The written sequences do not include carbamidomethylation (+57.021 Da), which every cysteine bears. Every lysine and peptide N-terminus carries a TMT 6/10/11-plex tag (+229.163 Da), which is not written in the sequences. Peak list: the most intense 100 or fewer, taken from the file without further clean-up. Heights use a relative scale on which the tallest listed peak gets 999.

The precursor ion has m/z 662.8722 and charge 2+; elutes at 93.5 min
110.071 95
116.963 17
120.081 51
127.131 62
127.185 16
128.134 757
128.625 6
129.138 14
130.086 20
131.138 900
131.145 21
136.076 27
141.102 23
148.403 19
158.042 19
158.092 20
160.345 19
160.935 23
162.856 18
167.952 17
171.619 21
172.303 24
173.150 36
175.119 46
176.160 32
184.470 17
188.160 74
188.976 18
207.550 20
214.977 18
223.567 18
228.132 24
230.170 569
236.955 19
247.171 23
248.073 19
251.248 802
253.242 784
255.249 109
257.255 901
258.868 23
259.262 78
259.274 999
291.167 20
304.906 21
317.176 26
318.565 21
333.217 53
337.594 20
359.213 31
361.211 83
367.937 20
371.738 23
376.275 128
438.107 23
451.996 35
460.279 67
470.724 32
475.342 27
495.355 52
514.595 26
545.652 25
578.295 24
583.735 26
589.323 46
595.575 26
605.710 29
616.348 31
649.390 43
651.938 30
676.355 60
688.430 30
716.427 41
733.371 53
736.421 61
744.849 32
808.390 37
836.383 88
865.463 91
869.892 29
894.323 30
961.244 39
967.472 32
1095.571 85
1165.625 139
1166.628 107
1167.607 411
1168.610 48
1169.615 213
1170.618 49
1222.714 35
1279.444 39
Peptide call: MVESCLK [probable]
Modified residues: only the fixed ones
Calculated mass: 1323.7296 Da
Matched intensity: 32%
Cleavages seen: 6 of 6
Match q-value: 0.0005
Species: Mytilus galloprovincialis
Order not shown by the fragments: none
Identified fragments: 376.275 [y1] | 649.390 [y3] | 736.421 [y4] | 865.463 [y5] | 361.211 [b1] | 460.279 [b2] | 589.323 [b3] | 676.355 [b4] | 836.383 [b5] | 333.217 [a1] | 808.390 [a5] | 230.170 [tag ion] | 127.131 [tag reporter] | 128.134 [tag reporter] | 129.138 [tag reporter] | 131.138 [tag reporter] | 131.145 [tag reporter]

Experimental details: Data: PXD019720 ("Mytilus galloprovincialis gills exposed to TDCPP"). organism=Mytilus galloprovincialis. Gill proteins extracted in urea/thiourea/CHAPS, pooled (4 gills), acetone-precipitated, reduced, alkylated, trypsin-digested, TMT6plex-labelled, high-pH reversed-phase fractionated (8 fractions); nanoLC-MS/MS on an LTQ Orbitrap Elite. The sample: run type: fraction series; material: gills; mixed conditions: control, solvent control (acetone) and TDCPP 10 µg/L at 7 and 28 days; extract: high pH reversed-phase peptide fraction; fraction: fraction 5. Protease used: trypsin. Note that the instrument was LTQ Orbitrap Elite.